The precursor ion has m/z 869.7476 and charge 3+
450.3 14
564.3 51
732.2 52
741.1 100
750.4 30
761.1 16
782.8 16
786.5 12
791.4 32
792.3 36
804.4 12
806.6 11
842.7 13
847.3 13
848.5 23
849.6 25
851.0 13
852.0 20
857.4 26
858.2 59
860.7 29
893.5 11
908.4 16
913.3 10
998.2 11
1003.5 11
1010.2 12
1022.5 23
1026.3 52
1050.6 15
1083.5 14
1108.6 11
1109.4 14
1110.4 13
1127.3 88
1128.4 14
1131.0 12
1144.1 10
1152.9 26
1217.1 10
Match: M[Oxidation]PDYINYITPQFSQTDINFQR
Confidence: high, 90%
Modified residues: oxidation on M1 | Molecular formula: C117H171N29O37S | Theoretical neutral mass: 2606.2111 Da | Explained intensity: 63% | Cleavages seen: 10 of 20 | Neutral mass: 2606.221 Da | Residues the ladder does not order: M1-Y7, P10-F12, S13-Q14, D16-I17
Peak annotations: {"y3": 450.3, "y4": 564.3, "y6": 792.3, "y7": 893.5, "y9": 1108.6, "y12^2+": 741.1, "y13^2+": 791.4, "b7": 913.3, "b8": 1026.3, "b9": 1127.3, "b14^2+": 858.2, "b15^2+": 908.4, "b17^2+": 1022.5, "b19^2+": 1152.9, "b20^2+": 1217.1, "y8-18": 1003.5, "b9-18": 1109.4, "b19-18^2+": 1144.1, "b6 or b12^2+": 750.4, "b9 iso1": 1128.4}

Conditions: Species listed for the study: Bathymodiolus thermophilus and Bathymodiolus azoricus. Enzyme used for proteolysis: trypsin. Low-resolution MS/MS; allow 0.5 m/z on fragment masses.